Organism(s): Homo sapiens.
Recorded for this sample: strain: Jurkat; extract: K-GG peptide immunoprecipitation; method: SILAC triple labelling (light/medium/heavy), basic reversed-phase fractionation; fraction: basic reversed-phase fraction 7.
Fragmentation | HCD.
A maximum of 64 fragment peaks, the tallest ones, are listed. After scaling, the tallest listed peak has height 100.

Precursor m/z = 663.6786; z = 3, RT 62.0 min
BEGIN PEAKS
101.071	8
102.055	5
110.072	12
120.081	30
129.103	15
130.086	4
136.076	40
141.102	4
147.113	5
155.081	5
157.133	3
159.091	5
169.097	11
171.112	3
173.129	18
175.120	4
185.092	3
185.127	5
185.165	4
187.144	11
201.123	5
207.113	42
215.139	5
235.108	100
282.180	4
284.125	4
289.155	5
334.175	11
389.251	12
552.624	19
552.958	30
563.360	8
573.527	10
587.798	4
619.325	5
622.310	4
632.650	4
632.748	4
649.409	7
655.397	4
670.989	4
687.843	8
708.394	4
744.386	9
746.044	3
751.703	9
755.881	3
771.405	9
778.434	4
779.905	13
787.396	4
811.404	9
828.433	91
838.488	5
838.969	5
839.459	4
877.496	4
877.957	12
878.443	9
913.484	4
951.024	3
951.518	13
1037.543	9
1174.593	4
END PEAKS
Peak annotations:
235.11 b2
828.43 y14^2
207.11 a2
136.08 imm Y
552.96 y14^3+i
120.08 imm F
552.62 y14^3
779.91 y13^2
877.96 y15^2
389.25 y3
110.07 imm H
334.18 b3
169.10 int(PA)
744.39 b7
1037.54 y8
771.41 y13-NH3^2
687.84 y11^2
649.41 y5
102.06 imm E
185.13 int(AL)
1174.59 y9
141.10 int(PA-CO)
282.18 int(PAL)
913.48 y16^2
587.80 y9^2
778.43 y6
171.11 int(AV)
157.13 int(AL-CO)
Possible sequences:
1) YAVPALEAHC[Carbamidomethyl]VEFLKKN: 0.99
Mods: carbamidomethylation on C10
Formula: C91H141N23O25S
Mass error: -2.5 ppm
Intensity explained: 70%
Backbone bonds with an ion: 11 of 16
From protein: BTB/POZ domain-containing protein 2 (BTBD2, Q9BX70)
Position in protein: 200-216
Stretches of unproven order: A5-L6, C10-V11, F13-L14, K15-N17